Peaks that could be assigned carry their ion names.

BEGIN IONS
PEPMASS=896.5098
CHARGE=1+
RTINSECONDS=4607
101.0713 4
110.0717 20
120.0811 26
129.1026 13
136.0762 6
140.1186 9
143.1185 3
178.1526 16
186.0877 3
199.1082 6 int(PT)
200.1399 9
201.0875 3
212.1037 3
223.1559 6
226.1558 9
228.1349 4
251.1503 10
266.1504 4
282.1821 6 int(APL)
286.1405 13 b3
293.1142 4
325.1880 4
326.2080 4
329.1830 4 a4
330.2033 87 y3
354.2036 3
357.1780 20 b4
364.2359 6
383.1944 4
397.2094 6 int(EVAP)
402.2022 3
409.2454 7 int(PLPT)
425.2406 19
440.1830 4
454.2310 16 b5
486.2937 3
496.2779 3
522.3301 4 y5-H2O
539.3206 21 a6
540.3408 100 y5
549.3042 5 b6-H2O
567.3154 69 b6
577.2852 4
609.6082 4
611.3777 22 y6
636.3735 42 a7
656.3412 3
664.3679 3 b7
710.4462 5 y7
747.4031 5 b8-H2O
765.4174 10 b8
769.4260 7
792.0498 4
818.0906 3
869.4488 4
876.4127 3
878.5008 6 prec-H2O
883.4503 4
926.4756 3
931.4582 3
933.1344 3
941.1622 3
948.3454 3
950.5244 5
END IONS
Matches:
- GEVAPLPTL	99%
Theoretical neutral mass: 895.5015 Da
Precursor error: +1.2 ppm
Cleavages seen: 7 of 8
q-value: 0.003
Protein: Methylcytosine dioxygenase TET1 (TET1, Q8NFU7)
Position in protein: 1905-1913
Species: Homo sapiens

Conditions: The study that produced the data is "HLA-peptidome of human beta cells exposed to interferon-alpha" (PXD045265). Source organism: Homo sapiens. Conditions of this sample: strain: ECN90 beta-cell line; material: pancreatic beta cells; treatment: interferon-alpha; fraction: even HPLC fractions pool. There was no protease digestion in this experiment. For these measurements the instrument was Q Exactive HF.